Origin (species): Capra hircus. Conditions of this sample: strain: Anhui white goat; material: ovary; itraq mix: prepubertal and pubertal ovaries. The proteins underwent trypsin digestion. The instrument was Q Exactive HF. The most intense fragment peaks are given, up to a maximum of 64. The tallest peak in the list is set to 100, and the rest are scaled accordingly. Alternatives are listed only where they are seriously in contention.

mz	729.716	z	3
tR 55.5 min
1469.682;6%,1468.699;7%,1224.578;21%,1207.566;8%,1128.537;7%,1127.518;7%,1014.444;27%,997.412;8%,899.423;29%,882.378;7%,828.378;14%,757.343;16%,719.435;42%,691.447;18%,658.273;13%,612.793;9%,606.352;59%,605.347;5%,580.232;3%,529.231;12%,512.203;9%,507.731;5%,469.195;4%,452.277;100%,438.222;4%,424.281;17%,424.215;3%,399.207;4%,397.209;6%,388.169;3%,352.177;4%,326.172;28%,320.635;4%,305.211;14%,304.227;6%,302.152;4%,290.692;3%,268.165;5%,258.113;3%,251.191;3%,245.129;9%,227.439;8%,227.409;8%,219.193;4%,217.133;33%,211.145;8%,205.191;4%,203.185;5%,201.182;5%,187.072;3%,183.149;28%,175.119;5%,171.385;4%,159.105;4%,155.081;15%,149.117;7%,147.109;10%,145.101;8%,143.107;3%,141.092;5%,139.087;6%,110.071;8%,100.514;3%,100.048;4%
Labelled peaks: [(175.119, "y1 +R"), (529.231, "y3 +C[Carbamidomethyl]H[Carbamidomethyl]"), (658.273, "y4 +E"), (757.343, "y5 +V"), (828.378, "y6 +A"), (899.423, "y7 +A"), (1014.444, "y8 +D"), (507.731, "y8++"), (1127.518, "y9 +L"), (1224.578, "y10 +P"), (612.793, "y10++"), (1468.699, "y12 +PF"), (452.277, "b1 +[iTRAQ8plex]-F"), (606.352, "b3 +PG"), (719.435, "b4 +I"), (352.177, "y2-NH3"), (512.203, "y3-NH3"), (320.635, "y4-H2O++"), (882.378, "y7-NH3"), (997.412, "y8-NH3"), (1207.566, "y10-NH3"), (424.281, "a1"), (691.447, "a4"), (155.081, "internal-PG"), (183.149, "internal-IP-CO"), (187.072, "internal-DA"), (211.145, "internal-IP"), (217.133, "internal-PF-CO"), (245.129, "internal-PF"), (268.165, "internal-PGI"), (326.172, "internal-PLD"), (397.209, "internal-PLDA"), (110.071, "immonium H"), (305.211, "cleaved tag")]
Shortlist:
1) [iTRAQ8plex]-FPGIPFPLDAAVEC[Carbamidomethyl]H[Carbamidomethyl]R (fairly high, 90%)
Elemental formula: C93[13C]7H151N26[15N]O26S; Monoisotopic mass: 2186.1249 Da; Stretches of unproven order: P2-G3, P5-F6, C14-H15